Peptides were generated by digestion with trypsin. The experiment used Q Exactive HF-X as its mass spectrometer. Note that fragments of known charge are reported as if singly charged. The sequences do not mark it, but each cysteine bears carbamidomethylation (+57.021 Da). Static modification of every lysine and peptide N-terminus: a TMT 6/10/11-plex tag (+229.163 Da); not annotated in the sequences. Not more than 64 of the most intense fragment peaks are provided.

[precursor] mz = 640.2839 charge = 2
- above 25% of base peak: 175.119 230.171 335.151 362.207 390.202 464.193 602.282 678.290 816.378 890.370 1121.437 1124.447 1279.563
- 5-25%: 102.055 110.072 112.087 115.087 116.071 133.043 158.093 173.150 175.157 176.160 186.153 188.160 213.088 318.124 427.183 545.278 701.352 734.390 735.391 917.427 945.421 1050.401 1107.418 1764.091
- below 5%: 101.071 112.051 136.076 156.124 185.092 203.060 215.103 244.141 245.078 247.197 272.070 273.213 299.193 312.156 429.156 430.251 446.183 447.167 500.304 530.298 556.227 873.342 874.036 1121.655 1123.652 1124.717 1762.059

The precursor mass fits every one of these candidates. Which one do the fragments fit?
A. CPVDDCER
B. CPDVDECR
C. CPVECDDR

Result: B, CPDVDECR. Matched fragment ions of the b and y series: 6 for A, 10 for B and 3 for C.

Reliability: high
Interpreted peaks:
* 175.119 = y1
* 335.151 = y2
* 464.193 = y3
* 678.290 = y5
* 890.370 = y7
* 390.202 = b1
* 602.282 = b3
* 701.352 = b4
* 816.378 = b5
* 945.421 = b6
* 158.093 = y1-NH3
* 318.124 = y2-NH3
* 446.183 = y3-H2O
* 447.167 = y3-NH3
* 873.342 = y7-NH3
* 362.207 = a1
* 917.427 = a6
* 1279.563 = prec
* 185.092 = internal-PD-CO
* 213.088 = internal-PD
* 215.103 = internal-DV
* 245.078 = internal-DE
* 312.156 = internal-PDV
* 427.183 = internal-PDVD
* 556.227 = internal-PDVDE
* 102.055 = immonium E
* 112.087 = immonium R-NH3
* 133.043 = immonium C(cam)
* 230.171 = intact tag